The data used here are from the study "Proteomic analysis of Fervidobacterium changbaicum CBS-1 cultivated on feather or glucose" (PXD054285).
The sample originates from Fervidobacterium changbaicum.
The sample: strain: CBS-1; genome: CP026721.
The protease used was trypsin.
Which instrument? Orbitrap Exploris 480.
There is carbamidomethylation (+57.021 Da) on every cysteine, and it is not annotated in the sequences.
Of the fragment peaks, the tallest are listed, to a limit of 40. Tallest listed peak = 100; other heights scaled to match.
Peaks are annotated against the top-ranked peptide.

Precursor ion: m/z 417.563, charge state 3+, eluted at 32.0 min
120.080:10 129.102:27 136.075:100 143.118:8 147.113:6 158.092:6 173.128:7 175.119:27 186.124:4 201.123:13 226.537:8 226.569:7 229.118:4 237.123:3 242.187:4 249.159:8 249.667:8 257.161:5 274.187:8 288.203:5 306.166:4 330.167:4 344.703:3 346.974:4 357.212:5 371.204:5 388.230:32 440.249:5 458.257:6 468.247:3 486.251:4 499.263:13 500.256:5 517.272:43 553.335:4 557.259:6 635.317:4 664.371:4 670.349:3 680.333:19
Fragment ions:
mz,ion
175.119,y(1)+ +R
274.187,y(2)+ +V
388.230,y(3)+ +N
517.272,y(4)+ +E
680.333,y(5)+ +Y
242.187,b(2)+ +LK
357.212,b(3)+ +D
158.092,y(1)-NH3+
257.161,y(2)-NH3+
371.204,y(3)-NH3+
499.263,y(4)-H2O+
553.335,b(5)-H2O+
201.123,int(DL-CO)
229.118,int(DL)
330.167,int(DLT)
458.257,int(KDLT)
136.075,imm(Y)
First choice: LKDLTYENVR (almost certain, 98%)
Mods: none
Elemental formula: C55H91N15O18
Calculated monoisotopic mass: 1249.6667 Da
Protein: Amidohydrolase (CBS1_09760, A0ABX5QU55)
Termini: one end was not made by the enzyme
Order not fixed by the main ion series: L1-K2, L4-T5